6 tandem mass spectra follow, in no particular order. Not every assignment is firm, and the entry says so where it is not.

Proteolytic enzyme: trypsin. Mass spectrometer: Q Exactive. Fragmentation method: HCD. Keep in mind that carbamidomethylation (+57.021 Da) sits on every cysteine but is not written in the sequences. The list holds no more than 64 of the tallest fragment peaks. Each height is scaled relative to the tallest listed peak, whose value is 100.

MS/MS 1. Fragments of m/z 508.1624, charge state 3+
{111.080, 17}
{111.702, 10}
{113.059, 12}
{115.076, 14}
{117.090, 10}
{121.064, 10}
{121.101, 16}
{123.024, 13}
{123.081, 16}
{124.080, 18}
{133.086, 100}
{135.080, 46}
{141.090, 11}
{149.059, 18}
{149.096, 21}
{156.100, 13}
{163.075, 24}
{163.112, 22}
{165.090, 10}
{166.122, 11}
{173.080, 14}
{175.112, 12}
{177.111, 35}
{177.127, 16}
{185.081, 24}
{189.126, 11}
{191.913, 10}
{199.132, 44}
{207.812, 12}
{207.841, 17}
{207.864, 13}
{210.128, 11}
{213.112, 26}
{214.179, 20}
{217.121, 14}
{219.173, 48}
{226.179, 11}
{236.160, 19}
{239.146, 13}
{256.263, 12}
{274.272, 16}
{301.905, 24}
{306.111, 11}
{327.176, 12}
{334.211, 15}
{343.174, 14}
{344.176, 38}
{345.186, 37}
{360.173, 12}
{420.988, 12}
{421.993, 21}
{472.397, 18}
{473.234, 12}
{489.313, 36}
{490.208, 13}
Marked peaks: -
Proposed peptides: not identified
Precursor neutral mass: 1521.465 Da

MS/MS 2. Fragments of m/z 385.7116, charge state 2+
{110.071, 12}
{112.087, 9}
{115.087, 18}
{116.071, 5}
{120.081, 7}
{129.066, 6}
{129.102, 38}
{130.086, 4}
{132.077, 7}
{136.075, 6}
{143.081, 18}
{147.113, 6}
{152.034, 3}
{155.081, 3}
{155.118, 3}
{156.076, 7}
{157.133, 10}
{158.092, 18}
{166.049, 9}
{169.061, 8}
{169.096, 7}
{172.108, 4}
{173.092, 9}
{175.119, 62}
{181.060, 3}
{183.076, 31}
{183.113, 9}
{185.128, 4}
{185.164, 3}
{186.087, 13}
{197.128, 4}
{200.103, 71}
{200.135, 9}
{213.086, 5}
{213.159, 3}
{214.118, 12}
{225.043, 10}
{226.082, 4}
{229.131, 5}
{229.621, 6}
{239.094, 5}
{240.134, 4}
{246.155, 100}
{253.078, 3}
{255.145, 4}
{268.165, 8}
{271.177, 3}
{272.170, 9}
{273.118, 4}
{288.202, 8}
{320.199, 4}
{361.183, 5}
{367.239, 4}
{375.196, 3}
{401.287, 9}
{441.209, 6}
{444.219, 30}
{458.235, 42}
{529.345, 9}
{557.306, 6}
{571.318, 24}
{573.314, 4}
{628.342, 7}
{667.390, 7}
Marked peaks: 175.119 is y1+ +R, 246.155 is y2+ +A, 361.183 is y3+ +D, 458.235 is y4+ +P, 229.621 is y4++, 571.318 is y5+ +I, 200.103 is b2+ +AQ, 158.092 is y1-NH3+, 229.131 is y2-NH3+, 441.209 is y4-NH3+, 183.076 is b2-NH3+, 172.108 is a2+, 213.086 is int(PD), 112.087 is Imm-R-NH3
Proposed peptides:
1) AQIPDAR - fairly confident, 85%
2) something unlisted - doubtful, 15%
Elemental formula: C32H55N11O11
Monoisotopic mass: 769.4083 Da
Precursor neutral mass: 769.409 Da

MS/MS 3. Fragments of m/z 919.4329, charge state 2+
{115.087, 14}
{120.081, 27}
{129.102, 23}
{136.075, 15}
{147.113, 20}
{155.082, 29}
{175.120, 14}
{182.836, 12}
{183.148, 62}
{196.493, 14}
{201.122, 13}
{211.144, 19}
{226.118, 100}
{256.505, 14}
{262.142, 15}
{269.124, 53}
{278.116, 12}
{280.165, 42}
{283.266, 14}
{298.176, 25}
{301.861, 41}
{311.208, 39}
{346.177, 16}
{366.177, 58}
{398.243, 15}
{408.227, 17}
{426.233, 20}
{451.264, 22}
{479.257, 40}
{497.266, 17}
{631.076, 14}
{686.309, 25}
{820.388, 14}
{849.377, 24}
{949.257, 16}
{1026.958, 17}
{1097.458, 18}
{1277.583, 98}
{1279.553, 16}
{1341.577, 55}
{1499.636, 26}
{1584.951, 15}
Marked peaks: 147.113 is y1+ +K, 262.142 is y2+ +D, 686.309 is y5+ +YNF, 849.377 is y6+ +Y, 1097.458 is y8+ +TM(ox), 1341.577 is y10+ +PF, 1499.636 is y12+ +SA, 226.118 is b3+ +AGP, 426.233 is b5+ +LS, 497.266 is b6+ +A, 129.102 is y1-H2O+, 1277.583 is y10-CH4SO+, 408.227 is b5-H2O+, 479.257 is b6-H2O+, 280.165 is int(PLS-H2O), 298.176 is int(PLS), 346.177 is int(PFT), 120.081 is Imm-F, 136.075 is Imm-Y
Proposed peptides:
1) AGPLSAPFTM(ox)YYNFDK - confident, 98%
Elemental formula: C86H120N18O25S
Monoisotopic mass: 1836.8393 Da
Precursor neutral mass: 1836.851 Da

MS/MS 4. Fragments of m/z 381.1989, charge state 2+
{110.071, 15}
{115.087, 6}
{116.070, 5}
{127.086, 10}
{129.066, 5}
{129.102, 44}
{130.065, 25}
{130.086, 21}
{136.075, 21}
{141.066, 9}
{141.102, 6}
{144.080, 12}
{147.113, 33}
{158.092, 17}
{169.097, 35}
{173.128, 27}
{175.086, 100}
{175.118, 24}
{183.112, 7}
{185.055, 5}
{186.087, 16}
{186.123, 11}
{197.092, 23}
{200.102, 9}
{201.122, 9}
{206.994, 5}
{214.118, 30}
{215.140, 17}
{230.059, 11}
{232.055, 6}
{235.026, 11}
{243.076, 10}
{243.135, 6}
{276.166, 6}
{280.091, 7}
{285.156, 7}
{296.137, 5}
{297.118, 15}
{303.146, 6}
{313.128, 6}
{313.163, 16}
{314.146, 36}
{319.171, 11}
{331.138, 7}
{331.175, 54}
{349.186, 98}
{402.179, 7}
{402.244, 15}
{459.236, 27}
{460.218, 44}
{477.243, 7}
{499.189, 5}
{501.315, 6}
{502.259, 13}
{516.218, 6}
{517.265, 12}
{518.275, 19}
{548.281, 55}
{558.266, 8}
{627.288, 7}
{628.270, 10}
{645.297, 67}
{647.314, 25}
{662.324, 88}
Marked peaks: 147.113 is y1+ +K, 477.243 is y4+ +GCL, 548.281 is y5+ +A, 662.324 is y6+ +N, 214.118 is b2+ +VN, 285.156 is b3+ +A, 129.102 is y1-H2O+, 130.086 is y1-NH3+, 459.236 is y4-H2O+, 460.218 is y4-NH3+, 645.297 is y6-NH3+, 197.092 is b2-NH3+, 186.123 is a2+, 402.179 is int(AGCL)
Proposed peptides:
1) VNAGCLK - tentative, 50%
2) something unlisted - tentative, 50%
Precursor neutral mass: 760.383 Da

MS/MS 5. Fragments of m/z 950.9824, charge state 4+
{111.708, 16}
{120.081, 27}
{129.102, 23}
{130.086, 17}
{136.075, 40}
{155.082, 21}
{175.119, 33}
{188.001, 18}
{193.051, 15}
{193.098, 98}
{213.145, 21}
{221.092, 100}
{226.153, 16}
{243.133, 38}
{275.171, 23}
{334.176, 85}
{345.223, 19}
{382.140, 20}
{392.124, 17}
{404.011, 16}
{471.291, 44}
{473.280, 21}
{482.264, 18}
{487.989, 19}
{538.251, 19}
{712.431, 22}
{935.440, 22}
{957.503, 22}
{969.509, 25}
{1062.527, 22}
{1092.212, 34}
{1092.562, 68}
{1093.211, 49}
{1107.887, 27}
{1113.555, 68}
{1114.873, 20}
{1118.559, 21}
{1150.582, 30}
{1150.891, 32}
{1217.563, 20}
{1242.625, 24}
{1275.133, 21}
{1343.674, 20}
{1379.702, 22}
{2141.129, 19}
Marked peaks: -
Proposed peptides: unidentified
Precursor neutral mass: 3799.900 Da

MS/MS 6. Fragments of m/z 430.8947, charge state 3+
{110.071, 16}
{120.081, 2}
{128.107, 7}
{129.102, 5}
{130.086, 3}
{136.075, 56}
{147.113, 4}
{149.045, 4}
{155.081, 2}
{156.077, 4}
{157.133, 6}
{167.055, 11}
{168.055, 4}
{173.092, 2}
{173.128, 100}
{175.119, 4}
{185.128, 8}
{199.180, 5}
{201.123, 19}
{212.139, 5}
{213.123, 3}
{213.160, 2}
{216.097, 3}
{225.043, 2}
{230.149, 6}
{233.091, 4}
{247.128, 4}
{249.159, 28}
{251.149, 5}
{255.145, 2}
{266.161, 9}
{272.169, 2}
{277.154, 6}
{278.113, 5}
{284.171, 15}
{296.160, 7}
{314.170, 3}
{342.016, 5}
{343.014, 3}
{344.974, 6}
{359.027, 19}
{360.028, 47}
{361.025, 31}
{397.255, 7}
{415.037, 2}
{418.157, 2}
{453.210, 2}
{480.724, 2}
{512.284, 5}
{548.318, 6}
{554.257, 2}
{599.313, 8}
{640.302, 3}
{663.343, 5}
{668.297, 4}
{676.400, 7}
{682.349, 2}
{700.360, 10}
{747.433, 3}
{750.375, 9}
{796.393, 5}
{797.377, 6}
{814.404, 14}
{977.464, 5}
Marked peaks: -
Proposed peptides: no peptide assigned
Precursor neutral mass: 1289.662 Da